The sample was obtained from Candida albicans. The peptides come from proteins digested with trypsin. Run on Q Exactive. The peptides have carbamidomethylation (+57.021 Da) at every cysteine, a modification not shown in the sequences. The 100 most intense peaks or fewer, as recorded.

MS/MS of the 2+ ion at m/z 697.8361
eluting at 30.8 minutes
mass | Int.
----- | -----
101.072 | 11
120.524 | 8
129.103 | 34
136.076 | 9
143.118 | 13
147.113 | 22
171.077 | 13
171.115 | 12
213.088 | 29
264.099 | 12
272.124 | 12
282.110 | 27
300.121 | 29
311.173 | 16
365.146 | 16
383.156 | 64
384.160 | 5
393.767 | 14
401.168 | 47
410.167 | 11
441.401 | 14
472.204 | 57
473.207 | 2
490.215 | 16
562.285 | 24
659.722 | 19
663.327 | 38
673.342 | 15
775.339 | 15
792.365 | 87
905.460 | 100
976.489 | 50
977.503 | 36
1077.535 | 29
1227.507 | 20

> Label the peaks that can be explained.
y1 +K = 147.113, y5 = 562.285, y6 +T = 663.327, y7 +E = 792.365, y8 +L = 905.460, y9 +A = 976.489, y10 +T = 1077.535, b5 = 490.215, y1-H2O = 129.103, y7-NH3 = 775.339, b2-H2O = 213.088, b3-H2O = 300.121, b4-H2O = 401.168, b5-H2O = 472.204, b5-H2O isotope = 473.207

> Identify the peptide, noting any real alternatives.
(ac)-STSTALETTNAEK (high, 99%)

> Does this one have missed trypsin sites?
No missed cleavages.

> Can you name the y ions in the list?
y1, y5, y6, y7, y8, y9 and y10.

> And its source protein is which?
Ubiquitin-like domain-containing protein (CAALFM_C501890WA, A0A1D8PNB1), residues 2 to 14.

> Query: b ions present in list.
b5.